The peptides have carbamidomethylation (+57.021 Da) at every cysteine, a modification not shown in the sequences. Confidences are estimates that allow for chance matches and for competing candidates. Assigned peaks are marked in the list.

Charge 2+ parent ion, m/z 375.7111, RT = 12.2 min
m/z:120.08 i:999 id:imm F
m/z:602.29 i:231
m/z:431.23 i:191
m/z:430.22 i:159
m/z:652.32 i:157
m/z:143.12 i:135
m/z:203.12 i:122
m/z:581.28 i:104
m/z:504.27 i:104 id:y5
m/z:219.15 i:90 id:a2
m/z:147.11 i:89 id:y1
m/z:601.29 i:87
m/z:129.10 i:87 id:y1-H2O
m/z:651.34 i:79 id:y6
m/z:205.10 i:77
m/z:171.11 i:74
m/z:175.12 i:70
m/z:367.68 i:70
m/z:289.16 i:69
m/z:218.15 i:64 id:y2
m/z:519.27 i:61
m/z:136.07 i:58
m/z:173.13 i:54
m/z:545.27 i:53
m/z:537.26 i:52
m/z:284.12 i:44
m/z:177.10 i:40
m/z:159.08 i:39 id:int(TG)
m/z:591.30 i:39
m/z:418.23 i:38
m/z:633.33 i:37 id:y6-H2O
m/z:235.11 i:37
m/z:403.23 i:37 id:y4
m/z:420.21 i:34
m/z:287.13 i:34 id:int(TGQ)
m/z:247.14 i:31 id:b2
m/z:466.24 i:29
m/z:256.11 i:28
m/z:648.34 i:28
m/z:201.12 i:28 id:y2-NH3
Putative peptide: VFTGQAK
How sure: very likely
Calculated monoisotopic mass: 749.4072 Da | Precursor mass error: +0.6 ppm | Matched intensity: 44% | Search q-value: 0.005 | Source protein: tRNA (guanine(26)-N(2))-dimethyltransferase (TRMT1, Q9NXH9) | Position in protein: 328-334 | Measured neutral mass: 749.408 Da | Residues the ladder does not order: G4-Q5

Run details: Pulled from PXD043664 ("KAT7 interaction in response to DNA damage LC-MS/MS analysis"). organism=Homo sapiens. The study asks which proteins bind the acetyltransferase KAT7 when cells face DNA damage. HCT116 cells were left untreated or treated with etoposide, and KAT7 with its partners was immunoprecipitated with a KAT7-specific antibody and analysed by LC-MS/MS. The sample: strain: HCT116; material: cells, KAT7 immunoprecipitate; extract: anti-KAT7 immunoprecipitation. Proteins were proteolysed with trypsin. MS instrument: Orbitrap Exploris 480 | fragmentation: HCD.